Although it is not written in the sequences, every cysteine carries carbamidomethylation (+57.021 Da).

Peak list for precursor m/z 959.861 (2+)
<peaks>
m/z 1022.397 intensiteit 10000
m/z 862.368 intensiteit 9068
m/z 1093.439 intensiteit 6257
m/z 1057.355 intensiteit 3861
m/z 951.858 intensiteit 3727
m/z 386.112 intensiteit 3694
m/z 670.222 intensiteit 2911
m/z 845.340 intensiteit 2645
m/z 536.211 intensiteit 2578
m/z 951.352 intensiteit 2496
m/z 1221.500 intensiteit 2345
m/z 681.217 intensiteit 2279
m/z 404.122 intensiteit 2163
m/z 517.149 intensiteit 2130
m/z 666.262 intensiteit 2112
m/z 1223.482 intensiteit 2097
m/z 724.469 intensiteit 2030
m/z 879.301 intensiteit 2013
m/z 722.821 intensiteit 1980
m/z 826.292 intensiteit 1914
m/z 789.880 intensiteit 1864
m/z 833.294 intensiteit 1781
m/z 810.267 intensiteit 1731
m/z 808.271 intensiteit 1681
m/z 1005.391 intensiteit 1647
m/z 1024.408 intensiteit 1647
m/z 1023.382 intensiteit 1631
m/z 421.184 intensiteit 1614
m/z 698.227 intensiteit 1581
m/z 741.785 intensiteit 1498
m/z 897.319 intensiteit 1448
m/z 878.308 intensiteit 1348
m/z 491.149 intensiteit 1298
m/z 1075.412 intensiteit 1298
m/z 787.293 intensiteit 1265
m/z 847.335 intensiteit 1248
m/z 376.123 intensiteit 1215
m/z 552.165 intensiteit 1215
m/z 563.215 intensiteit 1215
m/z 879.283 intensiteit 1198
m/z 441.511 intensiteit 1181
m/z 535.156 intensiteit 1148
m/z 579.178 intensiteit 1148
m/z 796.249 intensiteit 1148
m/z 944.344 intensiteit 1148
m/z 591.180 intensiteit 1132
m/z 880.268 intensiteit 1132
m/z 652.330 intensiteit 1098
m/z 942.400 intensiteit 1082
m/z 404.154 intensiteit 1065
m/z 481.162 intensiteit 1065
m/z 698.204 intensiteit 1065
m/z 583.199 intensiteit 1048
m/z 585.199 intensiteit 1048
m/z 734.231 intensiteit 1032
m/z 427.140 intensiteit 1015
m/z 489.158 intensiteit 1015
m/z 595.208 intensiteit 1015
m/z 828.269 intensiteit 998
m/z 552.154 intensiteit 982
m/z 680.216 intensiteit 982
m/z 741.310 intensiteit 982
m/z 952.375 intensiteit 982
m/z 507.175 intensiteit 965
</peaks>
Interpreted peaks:
* 1022.397 = y8
* 862.368 = y7
* 1093.439 = y9
* 1057.355 = b8
* 951.858 = p-NH3(2+) isotope
* 386.112 = b3-H2O
* 845.340 = y7-NH3
* 536.211 = y4
* 951.352 = p-NH3(2+)
* 1221.500 = y10
* 404.122 = b3
* 517.149 = b4-H2O
* 879.301 = b7-H2O
* 826.292 = b6
* 808.271 = b6-H2O
* 421.184 = y3
* 698.227 = b5
* 897.319 = b7
* 1075.412 = y9-H2O
* 376.123 = a3
* 535.156 = b4
* 404.154 = y3-NH3
* 583.199 = int. CMYQ
* 680.216 = b5-H2O
Candidate sequences:
* ENCMYQACPTQDCNK, 99%
Modifications: only the fixed ones
Theoretical neutral mass: 1917.7114 Da
Intensity explained: 55%
Bond coverage: 8 of 14
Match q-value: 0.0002
Protein: Replication protein A 70 kDa DNA-binding subunit (RPA1, P27694)
Species: Homo sapiens
Measured neutral mass: 1917.707 Da

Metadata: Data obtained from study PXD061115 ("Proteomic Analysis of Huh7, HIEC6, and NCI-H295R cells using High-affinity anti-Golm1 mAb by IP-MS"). Sample: Homo sapiens. Recorded for this sample: strain: NCI-H295R; treatment: control IgG pull-down; extract: immunoprecipitation. Enzyme: trypsin. Mass spectrometer: Bruker Daltonics timsTOF series.